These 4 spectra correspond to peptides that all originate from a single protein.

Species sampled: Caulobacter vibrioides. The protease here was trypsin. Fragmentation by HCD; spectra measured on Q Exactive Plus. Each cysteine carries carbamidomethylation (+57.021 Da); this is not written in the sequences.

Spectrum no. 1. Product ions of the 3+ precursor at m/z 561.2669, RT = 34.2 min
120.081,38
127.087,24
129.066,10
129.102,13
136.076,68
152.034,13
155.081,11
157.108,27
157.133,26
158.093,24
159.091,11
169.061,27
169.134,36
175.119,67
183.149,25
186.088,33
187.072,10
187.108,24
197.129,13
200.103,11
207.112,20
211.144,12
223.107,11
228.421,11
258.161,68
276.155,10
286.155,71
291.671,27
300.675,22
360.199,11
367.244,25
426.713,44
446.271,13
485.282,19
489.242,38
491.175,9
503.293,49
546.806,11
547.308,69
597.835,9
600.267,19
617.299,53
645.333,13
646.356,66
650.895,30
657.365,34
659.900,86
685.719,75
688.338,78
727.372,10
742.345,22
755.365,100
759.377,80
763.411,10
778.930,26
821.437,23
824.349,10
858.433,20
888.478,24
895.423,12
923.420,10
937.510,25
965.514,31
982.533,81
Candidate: LASYEEMVAAQENAR (prob. 99%)
Peak assignments: 136.076 (imm(Y)) | 157.108 (y1-H2O) | 157.133 (a2) | 158.093 (y1-NH3) | 175.119 (y1) | 360.199 (y3) | 489.242 (y4) | 617.299 (y5) | 688.338 (y6) | 742.345 (y7-NH3) | 759.377 (y7) | 824.349 (b7) | 895.423 (a8) | 923.420 (b8)

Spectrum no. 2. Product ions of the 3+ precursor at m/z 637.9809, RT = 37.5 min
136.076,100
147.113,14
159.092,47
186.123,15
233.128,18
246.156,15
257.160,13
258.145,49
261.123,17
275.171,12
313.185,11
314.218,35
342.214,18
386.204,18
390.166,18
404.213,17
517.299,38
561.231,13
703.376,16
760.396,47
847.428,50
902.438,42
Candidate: GKGVPYEGNYSGWLEQK (prob. 99%)
Peak assignments: 136.076 (imm(Y)) | 147.113 (y1) | 159.092 (imm(W)) | 186.123 (b2) | 233.128 (int PY-CO) | 257.160 (y2-H2O) | 258.145 (y2-NH3) | 261.123 (int PY) | 275.171 (y2) | 314.218 (a4) | 342.214 (b4) | 386.204 (y3-H2O) | 390.166 (int PYE) | 404.213 (y3) | 517.299 (y4) | 561.231 (int PYEGN) | 703.376 (y5) | 760.396 (y6) | 847.428 (y7) | 902.438 (b9)

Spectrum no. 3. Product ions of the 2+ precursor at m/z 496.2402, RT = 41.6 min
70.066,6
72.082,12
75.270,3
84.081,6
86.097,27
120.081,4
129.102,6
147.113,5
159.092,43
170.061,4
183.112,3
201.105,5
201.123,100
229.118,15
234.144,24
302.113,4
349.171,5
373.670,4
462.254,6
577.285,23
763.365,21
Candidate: DLWDIDSK (prob. 99%)
Peak assignments: 84.081 (imm(K-NH3)) | 86.097 (imm(L/I)) | 129.102 (y1-H2O) | 147.113 (y1) | 159.092 (imm(W)) | 201.123 (a2) | 229.118 (b2) | 234.144 (y2) | 302.113 (int WD) | 349.171 (y3) | 373.670 (y6-NH3++) | 462.254 (y4) | 577.285 (y5) | 763.365 (y6)

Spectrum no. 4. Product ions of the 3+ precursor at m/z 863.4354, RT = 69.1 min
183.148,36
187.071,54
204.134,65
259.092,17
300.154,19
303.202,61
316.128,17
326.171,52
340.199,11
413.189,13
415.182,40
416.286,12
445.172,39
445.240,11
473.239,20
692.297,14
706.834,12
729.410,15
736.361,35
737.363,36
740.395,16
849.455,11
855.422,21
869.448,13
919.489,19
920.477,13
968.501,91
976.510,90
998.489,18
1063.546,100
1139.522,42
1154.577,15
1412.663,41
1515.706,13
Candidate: DALDPNKTIWEEISGGTDVMIVGK (prob. 99%)
Peak assignments: 187.071 (b2) | 204.134 (y2) | 259.092 (int EE) | 300.154 (b3) | 303.202 (y3) | 316.128 (int WE) | 326.171 (int LDP) | 340.199 (int PNK) | 415.182 (b4) | 416.286 (y4) | 445.172 (int WEE) | 706.834 (b12++) | 736.361 (b7-H2O) | 855.422 (b8) | 919.489 (y9) | 968.501 (b9) | 976.510 (y10) | 1063.546 (y11) | 1154.577 (b10) | 1412.663 (b12)

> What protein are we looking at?
Energy-dependent translational throttle protein EttA (ettA, A0A0H3CA59).

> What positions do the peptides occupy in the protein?
DLWDIDSK (134-141), GKGVPYEGNYSGWLEQK (233-249), LASYEEMVAAQENAR (289-303), DALDPNKTIWEEISGGTDVMIVGK (396-419).

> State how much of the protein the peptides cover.
Covered residues: 64/555 (12%).